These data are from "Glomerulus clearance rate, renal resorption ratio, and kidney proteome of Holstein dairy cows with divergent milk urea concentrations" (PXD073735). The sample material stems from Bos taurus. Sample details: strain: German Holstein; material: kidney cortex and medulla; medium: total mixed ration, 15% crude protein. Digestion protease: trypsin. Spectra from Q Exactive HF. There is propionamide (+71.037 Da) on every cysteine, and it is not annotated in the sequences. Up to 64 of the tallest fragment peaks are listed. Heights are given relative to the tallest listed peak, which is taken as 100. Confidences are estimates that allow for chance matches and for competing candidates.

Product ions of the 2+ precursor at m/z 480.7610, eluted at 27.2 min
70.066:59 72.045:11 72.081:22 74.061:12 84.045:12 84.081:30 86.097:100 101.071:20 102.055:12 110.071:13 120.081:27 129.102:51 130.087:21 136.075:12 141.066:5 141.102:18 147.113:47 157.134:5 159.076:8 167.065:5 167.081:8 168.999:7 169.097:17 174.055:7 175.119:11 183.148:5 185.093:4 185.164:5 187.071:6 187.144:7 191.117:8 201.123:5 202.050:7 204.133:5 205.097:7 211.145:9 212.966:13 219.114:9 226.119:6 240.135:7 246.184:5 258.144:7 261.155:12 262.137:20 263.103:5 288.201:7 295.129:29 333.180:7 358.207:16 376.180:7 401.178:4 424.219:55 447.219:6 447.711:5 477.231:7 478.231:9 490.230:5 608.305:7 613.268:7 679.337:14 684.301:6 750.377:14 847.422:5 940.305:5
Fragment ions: 147.113 is y1 +K, 261.155 is y2 +N, 358.207 is y3 +P, 608.305 is y5 +SY, 679.337 is y6 +A, 750.377 is y7 +A, 847.422 is y8 +P, 424.219 is y8^2, 211.145 is b2 +IP, 129.102 is y1-H2O, 130.087 is y1-NH3, 183.148 is a2, 141.066 is int AS-H2O, 141.102 is int PA-CO, 159.076 is int AS, 169.097 is int PA, 240.135 is int PAA, 490.230 is int PAASY, 70.066 is imm. P, 84.081 is imm. K-NH3, 86.097 is imm. L/I, 136.075 is imm. Y
Candidate: IPAASYPNK - confident
Modified residues: none
Molecular formula: C44H69N11O13
Precursor mass error: -0.2 ppm
Bonds covered: 7 of 8
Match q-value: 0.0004
Organism: Bos taurus